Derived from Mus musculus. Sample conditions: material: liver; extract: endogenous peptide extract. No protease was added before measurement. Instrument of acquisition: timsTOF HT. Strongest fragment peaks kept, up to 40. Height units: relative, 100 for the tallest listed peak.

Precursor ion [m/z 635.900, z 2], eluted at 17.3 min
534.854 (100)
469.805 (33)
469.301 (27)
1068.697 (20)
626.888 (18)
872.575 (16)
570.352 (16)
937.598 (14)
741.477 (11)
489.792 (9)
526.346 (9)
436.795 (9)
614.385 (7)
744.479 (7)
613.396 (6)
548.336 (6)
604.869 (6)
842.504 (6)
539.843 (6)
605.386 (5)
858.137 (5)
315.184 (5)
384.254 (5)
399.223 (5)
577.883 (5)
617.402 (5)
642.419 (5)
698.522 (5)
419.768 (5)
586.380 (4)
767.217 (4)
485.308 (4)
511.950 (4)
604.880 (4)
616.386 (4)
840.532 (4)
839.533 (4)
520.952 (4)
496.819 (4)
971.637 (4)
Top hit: TTPVKKWKAVL (confidence 0.99)
Mods: none
Chemical formula: C61H103N15O14
Monoisotopic mass: 1269.7809 Da
Source protein: Endoribonuclease LACTB2 (Lactb2, Q99KR3)
Protein positions: 278-288
Species: Mus musculus
Observed mass: 1269.785 Da
Order taken from the database: W7-V10
Fragment matches: {"y(5)+": 616.386, "y(6)+ +K": 744.479, "y(7)+ +K": 872.575, "y(7)++": 436.795, "y(8)+ +V": 971.637, "y(9)+ +P": 1068.697, "y(9)++": 534.854, "b(4)+": 399.223, "b(10)++": 570.352, "y(9)-NH3++": 526.346, "parent-H2O++": 626.888, "KW internal": 315.184}